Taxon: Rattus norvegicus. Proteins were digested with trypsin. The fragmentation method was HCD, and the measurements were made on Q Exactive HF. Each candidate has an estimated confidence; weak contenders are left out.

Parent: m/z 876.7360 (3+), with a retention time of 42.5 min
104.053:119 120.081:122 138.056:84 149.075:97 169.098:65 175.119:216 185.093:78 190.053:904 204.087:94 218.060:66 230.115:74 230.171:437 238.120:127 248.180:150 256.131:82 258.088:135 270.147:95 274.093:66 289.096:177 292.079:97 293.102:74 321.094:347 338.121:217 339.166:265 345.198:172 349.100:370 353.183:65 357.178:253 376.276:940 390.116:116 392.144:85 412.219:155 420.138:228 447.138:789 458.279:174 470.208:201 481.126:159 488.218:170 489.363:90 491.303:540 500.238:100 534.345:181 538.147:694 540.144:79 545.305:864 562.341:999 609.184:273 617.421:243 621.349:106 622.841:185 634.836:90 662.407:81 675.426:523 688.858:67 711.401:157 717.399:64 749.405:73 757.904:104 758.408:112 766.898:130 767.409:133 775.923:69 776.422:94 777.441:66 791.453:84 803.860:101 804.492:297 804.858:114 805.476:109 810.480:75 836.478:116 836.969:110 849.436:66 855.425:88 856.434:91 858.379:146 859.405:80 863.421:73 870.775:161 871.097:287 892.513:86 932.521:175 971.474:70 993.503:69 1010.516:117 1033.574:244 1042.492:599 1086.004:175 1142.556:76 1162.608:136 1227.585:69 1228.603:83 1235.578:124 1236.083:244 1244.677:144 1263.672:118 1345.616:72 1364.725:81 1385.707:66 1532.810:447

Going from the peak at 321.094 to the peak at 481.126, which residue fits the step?
Here the gap is 160.032, a match for cysteine (C) with carbamidomethylation with its residue mass of 160.031.

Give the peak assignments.
376.28 [y(1)]; 491.30 [y(2)]; 562.34 [y(3)]; 675.43 [y(4)]; 932.52 [y(6)]; 1033.57 [y(7)]; 1162.61 [y(8)]; 1263.67 [y(9)]; 1364.73 [y(10)]; 1532.81 [y(12)]; 766.90 [y(12) 2+]; 1010.52 [y(17) 2+]; 190.05 [b(1)]; 321.09 [b(2)]; 481.13 [b(3)]; 538.15 [b(4)]; 609.18 [b(5)]; 757.90 [y(12)-H2O 2+]; 293.10 [a(2)]; 169.10 [internal AP]; 185.09 [internal PS]; 218.06 [internal C[Carbamidomethyl]G]; 230.12 [internal TQ]; 238.12 [internal APS-H2O]; 256.13 [internal APS]; 270.15 [internal PAT]; 289.10 [internal C[Carbamidomethyl]GA]; 292.08 [internal MC[Carbamidomethyl]]; 349.10 [internal MC[Carbamidomethyl]G]; 357.18 [internal PSAT]; 420.14 [internal MC[Carbamidomethyl]GA]; 488.22 [internal PSATM]; 500.24 [internal PATTE]; 104.05 [M immonium]; 230.17 [cleaved tag]; 758.41 [y(12)-H2O 2+ isotope]

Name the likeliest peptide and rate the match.
  [Acetyl]-M[Oxidation]MC[Carbamidomethyl]GAPSATMPATTETQEIADK[TMT6plex] (95%)